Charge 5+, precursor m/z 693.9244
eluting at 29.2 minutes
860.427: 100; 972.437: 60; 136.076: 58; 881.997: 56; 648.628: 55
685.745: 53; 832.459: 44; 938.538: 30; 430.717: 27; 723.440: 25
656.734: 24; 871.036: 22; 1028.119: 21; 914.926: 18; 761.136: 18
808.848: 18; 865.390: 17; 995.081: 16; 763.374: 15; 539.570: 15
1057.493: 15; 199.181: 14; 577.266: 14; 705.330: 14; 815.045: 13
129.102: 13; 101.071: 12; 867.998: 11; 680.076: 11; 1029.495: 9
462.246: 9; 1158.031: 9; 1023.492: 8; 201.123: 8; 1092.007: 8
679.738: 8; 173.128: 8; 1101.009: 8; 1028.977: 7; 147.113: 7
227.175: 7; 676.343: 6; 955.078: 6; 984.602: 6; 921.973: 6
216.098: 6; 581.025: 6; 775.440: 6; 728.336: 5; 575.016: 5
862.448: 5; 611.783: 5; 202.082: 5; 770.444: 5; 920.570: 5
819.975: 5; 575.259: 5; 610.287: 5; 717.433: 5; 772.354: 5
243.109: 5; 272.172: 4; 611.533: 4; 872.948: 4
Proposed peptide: DMSRPTHYERNNDIVDLGSNQYPSVDWTR (confidence 0.99)
Intensity explained: 50%
Bond coverage: 13 of 28
Protein: beta-galactosidase (Amuc_0824, B2UQC2)
Taxon: Akkermansia muciniphila
Residues the ladder does not order: D1-D13, V25-D26, W27-R29
Fragment matches: y(3) at 462.246; y(5) at 676.343; y(6) at 763.374; y(7) at 860.427; y(7)(2+) at 430.717; y(8) at 1023.492; y(12)(2+) at 705.330; b(13)(2+) at 808.848; b(13)(3+) at 539.570; b(14)(2+) at 865.390; b(15)(2+) at 914.926; b(15)(3+) at 610.287; b(16)(2+) at 972.437; b(16)(3+) at 648.628; b(17)(2+) at 1028.977; b(18)(2+) at 1057.493; b(19)(2+) at 1101.009; b(20)(2+) at 1158.031; b(20)(3+) at 772.354; b(21)(3+) at 815.045; b(19)-H2O(2+) at 1092.007; internal SN at 202.082; internal NQ at 243.109; immonium Q at 101.071; immonium Y at 136.076

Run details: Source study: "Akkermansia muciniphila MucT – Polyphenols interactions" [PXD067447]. The analysed material came from Akkermansia muciniphila ATCC BAA-835. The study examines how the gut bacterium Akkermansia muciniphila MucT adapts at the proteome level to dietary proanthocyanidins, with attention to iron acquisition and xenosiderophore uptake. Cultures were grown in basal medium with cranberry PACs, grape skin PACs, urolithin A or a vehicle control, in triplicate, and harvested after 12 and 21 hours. Conditions of this sample: strain: MucT (ATCC BAA-835); material: cells; medium: basal medium; treatment: vehicle control; time: 21 h. The sample was digested using trypsin. The instrument in this experiment was Orbitrap Exploris 480; ions were fragmented by HCD.